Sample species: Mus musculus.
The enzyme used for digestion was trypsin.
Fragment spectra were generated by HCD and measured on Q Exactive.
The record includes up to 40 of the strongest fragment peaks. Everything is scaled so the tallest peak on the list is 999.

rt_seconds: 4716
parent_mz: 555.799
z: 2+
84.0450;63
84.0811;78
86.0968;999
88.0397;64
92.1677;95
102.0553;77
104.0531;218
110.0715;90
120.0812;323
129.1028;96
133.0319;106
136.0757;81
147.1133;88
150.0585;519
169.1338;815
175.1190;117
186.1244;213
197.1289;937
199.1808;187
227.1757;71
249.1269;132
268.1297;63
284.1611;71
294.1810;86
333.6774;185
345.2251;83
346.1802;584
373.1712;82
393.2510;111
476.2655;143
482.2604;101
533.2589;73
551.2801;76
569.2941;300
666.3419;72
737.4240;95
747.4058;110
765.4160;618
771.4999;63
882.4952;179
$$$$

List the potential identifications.
SPTSPVPVPVM (prob. 99%)

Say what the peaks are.
104.0531 -> M immonium | 150.0585 -> y1 | 249.1269 -> y2 | 268.1297 -> b3-H2O | 284.1611 -> internal-SPV | 294.1810 -> internal-PVP | 346.1802 -> y3 | 373.1712 -> b4 | 393.2510 -> internal-PVPV | 482.2604 -> internal-PTSPV | 551.2801 -> b6-H2O | 569.2941 -> b6 | 666.3419 -> b7 | 737.4240 -> a8 | 747.4058 -> b8-H2O | 765.4160 -> b8